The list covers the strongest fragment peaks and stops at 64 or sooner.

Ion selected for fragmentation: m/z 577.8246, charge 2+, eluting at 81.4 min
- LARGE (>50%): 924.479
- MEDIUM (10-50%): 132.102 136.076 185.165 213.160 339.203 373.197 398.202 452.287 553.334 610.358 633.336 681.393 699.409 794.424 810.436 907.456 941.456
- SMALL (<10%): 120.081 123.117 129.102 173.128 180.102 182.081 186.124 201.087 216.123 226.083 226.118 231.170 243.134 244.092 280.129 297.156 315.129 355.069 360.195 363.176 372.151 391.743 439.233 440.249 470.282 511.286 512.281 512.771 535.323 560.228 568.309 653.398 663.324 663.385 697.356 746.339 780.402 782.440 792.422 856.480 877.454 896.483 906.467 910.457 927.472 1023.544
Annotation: {"132.102": "y(1)", "231.170": "y(2)", "339.203": "b(3)", "452.287": "b(4)", "553.334": "b(5)", "610.358": "b(6)", "681.393": "b(7)", "810.436": "b(8)", "924.479": "b(9)", "1023.544": "b(10)", "213.160": "y(2)-18", "927.472": "y(9)-17", "535.323": "b(5)-18", "663.385": "b(7)-18", "792.422": "b(8)-18", "906.467": "b(9)-18", "907.456": "b(9)-17", "653.398": "a(7)", "782.440": "a(8)", "896.483": "a(9)", "201.087": "internal AE", "226.083": "internal EN-18", "226.118": "internal PQ", "244.092": "internal EN", "315.129": "internal AEN", "372.151": "internal GAEN", "440.249": "internal PQLT", "568.309": "internal PQLTGA"}
Match: LPQLTGAENVL [90%]; or PLQLTGAENVL [5%]
Two adjacent residues could be the other way round.
Precursor mass error: +0.3 ppm
Protein match: Nck-associated protein 1-like (NCKAP1L, P55160)
Position in protein: 895-905
Protein's organism: Homo sapiens
Measured neutral mass: 1153.635 Da

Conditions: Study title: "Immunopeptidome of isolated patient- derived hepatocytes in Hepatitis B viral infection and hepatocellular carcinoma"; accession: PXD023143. Material from Homo sapiens was analysed. Sample conditions: extract: HLA-I bound peptides (immunoprecipitation). Which protease was used? None; the peptides were measured undigested. Which instrument and fragmentation? Orbitrap Fusion Lumos and HCD.